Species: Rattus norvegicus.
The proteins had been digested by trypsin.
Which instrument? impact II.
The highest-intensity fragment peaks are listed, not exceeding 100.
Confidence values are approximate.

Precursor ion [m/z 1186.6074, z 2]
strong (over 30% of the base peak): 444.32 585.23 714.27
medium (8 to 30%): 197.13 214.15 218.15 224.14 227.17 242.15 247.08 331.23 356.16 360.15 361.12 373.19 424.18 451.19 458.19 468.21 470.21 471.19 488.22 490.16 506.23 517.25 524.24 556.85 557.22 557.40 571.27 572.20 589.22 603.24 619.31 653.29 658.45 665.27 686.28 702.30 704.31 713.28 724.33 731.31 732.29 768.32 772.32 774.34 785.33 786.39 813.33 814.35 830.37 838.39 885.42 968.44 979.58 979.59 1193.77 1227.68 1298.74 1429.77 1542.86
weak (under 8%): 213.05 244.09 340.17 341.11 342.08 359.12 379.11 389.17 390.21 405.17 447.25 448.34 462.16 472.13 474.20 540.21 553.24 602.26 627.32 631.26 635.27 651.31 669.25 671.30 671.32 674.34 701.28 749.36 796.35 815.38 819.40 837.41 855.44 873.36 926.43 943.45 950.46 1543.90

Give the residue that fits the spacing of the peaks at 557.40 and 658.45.
The residue mass of threonine (T) is 101.05, which matches the gap of 101.05.

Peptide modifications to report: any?
None to report.

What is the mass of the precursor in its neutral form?
It is 2371.200 Da, since (m/z − 1.00728) × 2 gives that value.

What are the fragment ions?
218.15 -> y2, 331.23 -> y3, 444.32 -> y4, 557.40 -> y5, 658.45 -> y6, 979.58 -> y9, 1227.68 -> y11, 1298.74 -> y12, 1429.77 -> y13, 1542.86 -> y14, 242.15 -> b2, 373.19 -> b3, 488.22 -> b4, 602.26 -> b5, 731.31 -> b6, 830.37 -> b7, 943.45 -> b8, 224.14 -> b2-H2O, 356.16 -> b3-NH3, 470.21 -> b4-H2O, 471.19 -> b4-NH3, 585.23 -> b5-NH3, 713.28 -> b6-H2O, 714.27 -> b6-NH3, 926.43 -> b8-NH3, 214.15 -> a2, 244.09 -> int NE, 247.08 -> int MD, 341.11 -> int DNE-H2O, 359.12 -> int DNE, 361.12 -> int MDN, 458.19 -> int DNEV, 474.20 -> int LMDN, 490.16 -> int MDNE

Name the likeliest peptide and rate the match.
QLMDNEVLMAFTSYATIILAK 99%

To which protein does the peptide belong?
Microsomal glutathione S-transferase 1 (Mgst1, P08011), residues 6 to 26.

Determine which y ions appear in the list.
y2, y3, y4, y5, y6, y9, y11, y12, y13 and y14.

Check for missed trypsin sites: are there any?
The peptide contains none.